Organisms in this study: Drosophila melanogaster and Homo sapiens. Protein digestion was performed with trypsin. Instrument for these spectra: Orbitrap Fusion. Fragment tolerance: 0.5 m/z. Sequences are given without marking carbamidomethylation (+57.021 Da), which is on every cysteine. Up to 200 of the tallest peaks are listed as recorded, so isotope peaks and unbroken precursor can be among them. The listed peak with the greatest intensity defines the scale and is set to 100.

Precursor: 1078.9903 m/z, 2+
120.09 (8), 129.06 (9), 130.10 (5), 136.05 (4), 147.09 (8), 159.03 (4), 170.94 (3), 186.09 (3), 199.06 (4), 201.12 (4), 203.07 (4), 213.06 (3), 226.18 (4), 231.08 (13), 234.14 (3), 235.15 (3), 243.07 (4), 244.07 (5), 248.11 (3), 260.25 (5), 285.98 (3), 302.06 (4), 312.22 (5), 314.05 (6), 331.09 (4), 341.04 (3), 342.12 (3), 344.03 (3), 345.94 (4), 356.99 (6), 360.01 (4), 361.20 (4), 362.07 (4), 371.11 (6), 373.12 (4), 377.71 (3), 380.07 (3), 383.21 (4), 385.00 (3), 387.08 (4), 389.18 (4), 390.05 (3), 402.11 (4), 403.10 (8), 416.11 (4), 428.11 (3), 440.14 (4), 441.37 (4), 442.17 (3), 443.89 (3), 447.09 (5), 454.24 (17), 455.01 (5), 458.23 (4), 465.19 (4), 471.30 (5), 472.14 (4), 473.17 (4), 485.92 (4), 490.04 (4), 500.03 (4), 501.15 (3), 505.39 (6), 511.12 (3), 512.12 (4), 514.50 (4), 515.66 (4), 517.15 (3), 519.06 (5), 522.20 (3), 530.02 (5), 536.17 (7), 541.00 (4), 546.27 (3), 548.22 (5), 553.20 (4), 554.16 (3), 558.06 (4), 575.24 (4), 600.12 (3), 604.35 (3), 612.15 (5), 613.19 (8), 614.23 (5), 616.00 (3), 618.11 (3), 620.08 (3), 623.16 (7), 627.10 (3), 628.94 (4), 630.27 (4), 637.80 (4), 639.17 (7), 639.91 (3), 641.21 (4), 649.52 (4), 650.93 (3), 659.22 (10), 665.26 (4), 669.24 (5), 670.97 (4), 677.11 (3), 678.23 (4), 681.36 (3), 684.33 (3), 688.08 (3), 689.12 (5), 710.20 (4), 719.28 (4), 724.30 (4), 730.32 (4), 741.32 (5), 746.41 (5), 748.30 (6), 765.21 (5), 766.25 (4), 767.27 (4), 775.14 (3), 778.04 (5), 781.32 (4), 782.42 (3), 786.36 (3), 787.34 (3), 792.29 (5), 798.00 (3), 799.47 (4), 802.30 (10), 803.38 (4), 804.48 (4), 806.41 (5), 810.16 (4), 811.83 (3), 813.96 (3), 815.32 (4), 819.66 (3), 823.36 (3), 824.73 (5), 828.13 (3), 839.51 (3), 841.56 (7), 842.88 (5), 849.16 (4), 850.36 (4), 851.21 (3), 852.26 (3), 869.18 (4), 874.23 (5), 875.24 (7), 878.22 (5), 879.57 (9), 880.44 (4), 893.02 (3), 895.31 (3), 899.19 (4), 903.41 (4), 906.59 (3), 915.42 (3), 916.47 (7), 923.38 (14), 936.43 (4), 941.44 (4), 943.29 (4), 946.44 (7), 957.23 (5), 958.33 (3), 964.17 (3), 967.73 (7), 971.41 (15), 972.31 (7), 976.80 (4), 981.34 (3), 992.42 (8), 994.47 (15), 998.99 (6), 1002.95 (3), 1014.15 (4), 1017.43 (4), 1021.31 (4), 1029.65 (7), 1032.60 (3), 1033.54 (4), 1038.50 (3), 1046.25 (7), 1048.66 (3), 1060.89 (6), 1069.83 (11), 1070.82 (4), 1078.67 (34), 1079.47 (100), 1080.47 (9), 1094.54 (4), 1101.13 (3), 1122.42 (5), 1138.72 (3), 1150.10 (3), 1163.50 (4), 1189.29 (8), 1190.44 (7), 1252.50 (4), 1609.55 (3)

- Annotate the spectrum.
  * 120.09 = imm(F)
* 129.06 = y1-H2O
* 147.09 = y1
* 203.07 = a2
* 213.06 = b2-H2O
* 231.08 = b2
* 260.25 = y2
* 360.01 = b3
* 389.18 = y3
* 447.09 = b4
* 536.17 = y4
* 548.22 = b5
* 659.22 = b6-H2O
* 665.26 = y5
* 730.32 = b7-H2O
* 748.30 = b7
* 879.57 = y7
* 880.44 = y7 13C
* 994.47 = y8
* 1017.43 = b10-H2O
* 1069.83 = p-H2O^2
* 1122.42 = y9
* 1163.50 = b11
* 1609.55 = y14

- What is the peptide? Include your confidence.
  TEESTEAGTEQDTLEFELK
Certainty: near certain